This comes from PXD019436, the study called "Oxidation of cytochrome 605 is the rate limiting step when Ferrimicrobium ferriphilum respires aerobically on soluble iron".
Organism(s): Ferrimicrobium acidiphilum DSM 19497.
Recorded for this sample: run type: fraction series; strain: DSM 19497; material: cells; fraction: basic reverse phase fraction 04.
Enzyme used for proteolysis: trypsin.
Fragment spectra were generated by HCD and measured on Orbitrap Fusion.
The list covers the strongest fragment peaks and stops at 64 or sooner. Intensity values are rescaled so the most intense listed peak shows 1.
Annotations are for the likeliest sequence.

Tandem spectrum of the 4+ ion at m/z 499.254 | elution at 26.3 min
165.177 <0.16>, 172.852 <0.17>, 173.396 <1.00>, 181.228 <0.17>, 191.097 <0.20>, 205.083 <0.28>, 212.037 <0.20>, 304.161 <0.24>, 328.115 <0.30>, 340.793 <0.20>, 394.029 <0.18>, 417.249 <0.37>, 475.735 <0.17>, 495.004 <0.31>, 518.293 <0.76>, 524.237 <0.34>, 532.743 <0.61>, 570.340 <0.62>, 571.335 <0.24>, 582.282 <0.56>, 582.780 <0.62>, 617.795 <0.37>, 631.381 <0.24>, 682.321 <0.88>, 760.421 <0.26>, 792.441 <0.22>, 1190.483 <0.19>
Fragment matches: 682.32 b_12++, 518.29 y_4, 582.78 b_10++ isotope, 532.74 b_9++, 582.28 b_10++, 617.80 b_11++, 417.25 y_3, 524.24 b_9-NH3++, 495.00 precursor-NH3++++, 760.42 y_6, 631.38 y_5, 304.16 y_2
Sequence: DRPAEEHTQVAELTIER
Posterior probability: 90%
Runners-up: -
Modifications: none | Cleavages seen: 7 of 16 | Measured neutral mass: 1992.987 Da | Peptide ends: one end was not made by the enzyme | Order not shown by the fragments: D1-Q9, E16-R17